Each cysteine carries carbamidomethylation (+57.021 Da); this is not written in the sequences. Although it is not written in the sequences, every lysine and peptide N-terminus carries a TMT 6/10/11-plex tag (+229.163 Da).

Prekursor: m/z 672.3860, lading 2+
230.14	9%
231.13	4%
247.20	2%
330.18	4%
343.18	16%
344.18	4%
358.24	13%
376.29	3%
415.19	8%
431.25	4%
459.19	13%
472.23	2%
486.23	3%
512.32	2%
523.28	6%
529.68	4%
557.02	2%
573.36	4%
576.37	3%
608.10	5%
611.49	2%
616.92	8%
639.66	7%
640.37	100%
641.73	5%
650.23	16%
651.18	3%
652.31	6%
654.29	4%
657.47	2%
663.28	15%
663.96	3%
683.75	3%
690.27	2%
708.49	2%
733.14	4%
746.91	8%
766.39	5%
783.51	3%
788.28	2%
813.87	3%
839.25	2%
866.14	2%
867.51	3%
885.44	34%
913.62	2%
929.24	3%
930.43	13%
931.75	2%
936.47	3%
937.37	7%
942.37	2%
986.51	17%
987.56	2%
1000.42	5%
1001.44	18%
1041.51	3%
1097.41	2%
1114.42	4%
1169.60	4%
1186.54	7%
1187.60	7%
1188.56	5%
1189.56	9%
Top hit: QTPPLFQAGR
Reliability: 99%
Chemical formula: C58[13C]4H99N16[15N]O16
Matched intensity: 23%
Cleavages seen: 5 of 9
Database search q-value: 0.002
Protein's organism: Homo sapiens
Precursor neutral mass: 1342.757 Da
Order not shown by the fragments: P3-L5, F6-Q7, A8-G9
Explained peaks: y8 at 885.44; y9 at 986.51; p-H2O^2 at 663.28; b1 at 358.24; b2 at 459.19; b5 at 766.39; b9 at 1169.60; a1 at 330.18; b7 at 1041.51; y9+i at 987.56

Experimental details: Sample organism: Homo sapiens. Digested with trypsin. Instrument = Orbitrap Fusion; fragmentation = CID. Fragment masses are of low resolution, good to about 0.5 m/z.